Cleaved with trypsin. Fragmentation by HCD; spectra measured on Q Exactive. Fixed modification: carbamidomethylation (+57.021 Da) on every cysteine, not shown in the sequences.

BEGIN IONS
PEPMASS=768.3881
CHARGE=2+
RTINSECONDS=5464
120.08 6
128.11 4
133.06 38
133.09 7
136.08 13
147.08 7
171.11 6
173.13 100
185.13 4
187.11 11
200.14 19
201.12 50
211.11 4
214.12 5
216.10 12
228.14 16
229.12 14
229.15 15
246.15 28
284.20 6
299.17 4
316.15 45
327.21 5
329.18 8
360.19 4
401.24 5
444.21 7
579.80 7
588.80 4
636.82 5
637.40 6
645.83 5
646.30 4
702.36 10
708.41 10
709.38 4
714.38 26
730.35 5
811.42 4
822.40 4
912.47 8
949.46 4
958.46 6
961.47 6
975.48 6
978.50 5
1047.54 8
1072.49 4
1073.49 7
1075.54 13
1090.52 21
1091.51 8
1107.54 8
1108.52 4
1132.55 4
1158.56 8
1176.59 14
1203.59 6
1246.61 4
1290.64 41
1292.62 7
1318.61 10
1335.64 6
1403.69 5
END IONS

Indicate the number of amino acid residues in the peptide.
Residue count: 13.

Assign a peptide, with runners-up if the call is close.
SLDIERPTYTNLN 0.99

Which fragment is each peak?
133.06 y1+, 136.08 immonium Y, 173.13 a2+, 201.12 b2+, 216.10 internal-TN, 228.14 y2-H2O+, 229.12 y2-NH3+, 246.15 y2+, 316.15 b3+, 329.18 internal-TNL, 360.19 y3+, 444.21 y4-NH3+, 579.80 b10-H2O++, 588.80 b10++, 636.82 b11-H2O++, 645.83 b11++, 702.36 b12++, 714.38 b6+, 822.40 y7+, 912.47 b8+, 961.47 y8-NH3+, 978.50 y8+, 1075.54 b9+, 1090.52 y9-NH3+, 1107.54 y9+, 1176.59 b10+, 1290.64 b11+